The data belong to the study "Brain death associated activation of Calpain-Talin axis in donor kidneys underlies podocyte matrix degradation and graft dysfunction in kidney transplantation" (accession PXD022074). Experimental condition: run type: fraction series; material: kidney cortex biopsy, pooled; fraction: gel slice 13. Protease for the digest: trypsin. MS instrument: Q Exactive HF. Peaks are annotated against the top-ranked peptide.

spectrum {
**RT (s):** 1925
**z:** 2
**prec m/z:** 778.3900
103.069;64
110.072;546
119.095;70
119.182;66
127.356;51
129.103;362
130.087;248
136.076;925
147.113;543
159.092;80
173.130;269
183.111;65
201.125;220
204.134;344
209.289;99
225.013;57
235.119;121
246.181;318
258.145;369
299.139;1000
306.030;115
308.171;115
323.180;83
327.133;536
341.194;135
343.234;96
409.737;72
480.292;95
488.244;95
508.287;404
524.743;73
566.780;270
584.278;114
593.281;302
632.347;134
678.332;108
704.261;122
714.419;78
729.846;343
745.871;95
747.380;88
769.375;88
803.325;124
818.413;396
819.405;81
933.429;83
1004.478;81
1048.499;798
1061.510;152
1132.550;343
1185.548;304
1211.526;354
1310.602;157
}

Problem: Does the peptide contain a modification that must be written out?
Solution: Yes, modified as follows: carbamidomethylation on C8.

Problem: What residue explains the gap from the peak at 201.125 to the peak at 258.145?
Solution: The residue matching the gap of 57.020 is glycine (G), residue mass 57.021.

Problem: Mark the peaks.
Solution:
- 147.11: y1
- 246.18: y2
- 1048.50: y9
- 524.74: y9(2+)
- 1185.55: y10
- 593.28: y10(2+)
- 678.33: y12(2+)
- 201.13: b2
- 258.15: b3
- 508.29: b5
- 1211.53: b11
- 1310.60: b12
- 129.10: y1-H2O
- 130.09: y1-NH3
- 933.43: y8-H2O
- 584.28: y10-H2O(2+)
- 183.11: b2-H2O
- 173.13: a2
- 480.29: a5
- 769.38: prec-H2O(2+)
- 235.12: int(HP)
- 308.17: int(GIH)
- 110.07: immonium H

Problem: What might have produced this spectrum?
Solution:
- TVGIHPTC[+57.0215]SEEVVK - very high, 99%

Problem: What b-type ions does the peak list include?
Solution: b2, b3, b5, b11 and b12.